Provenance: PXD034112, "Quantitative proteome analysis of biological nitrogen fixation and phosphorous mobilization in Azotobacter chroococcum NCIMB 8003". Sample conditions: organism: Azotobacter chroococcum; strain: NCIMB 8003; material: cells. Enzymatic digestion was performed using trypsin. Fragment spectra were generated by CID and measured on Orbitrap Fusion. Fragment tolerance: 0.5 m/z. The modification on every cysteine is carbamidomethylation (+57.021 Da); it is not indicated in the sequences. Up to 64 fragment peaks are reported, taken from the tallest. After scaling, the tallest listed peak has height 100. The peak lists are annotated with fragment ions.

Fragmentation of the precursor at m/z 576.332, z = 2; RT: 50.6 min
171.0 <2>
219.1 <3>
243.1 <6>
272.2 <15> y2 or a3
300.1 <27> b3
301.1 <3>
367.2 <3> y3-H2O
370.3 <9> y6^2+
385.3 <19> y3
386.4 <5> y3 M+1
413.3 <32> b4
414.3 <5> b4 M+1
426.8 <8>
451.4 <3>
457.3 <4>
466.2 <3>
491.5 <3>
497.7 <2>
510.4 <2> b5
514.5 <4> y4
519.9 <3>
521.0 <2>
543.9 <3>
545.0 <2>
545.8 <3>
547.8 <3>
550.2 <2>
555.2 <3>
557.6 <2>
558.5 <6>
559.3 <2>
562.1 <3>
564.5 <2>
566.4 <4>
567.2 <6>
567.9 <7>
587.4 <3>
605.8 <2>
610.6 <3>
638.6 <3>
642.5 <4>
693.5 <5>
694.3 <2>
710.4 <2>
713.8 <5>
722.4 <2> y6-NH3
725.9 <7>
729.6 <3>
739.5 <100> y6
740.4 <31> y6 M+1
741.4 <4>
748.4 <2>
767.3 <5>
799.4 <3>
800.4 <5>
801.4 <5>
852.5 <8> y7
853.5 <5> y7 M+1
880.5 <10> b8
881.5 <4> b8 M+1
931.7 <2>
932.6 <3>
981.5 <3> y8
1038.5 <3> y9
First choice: IGELPQELPR
Match confidence: 90%
Next best: LGELPQELPR 10%
Formula: C51H86N14O16
Theoretical neutral mass: 1150.6346 Da
Cleavages seen: 8 of 9
Observed mass: 1150.649 Da
Order not shown by the fragments: P9-R10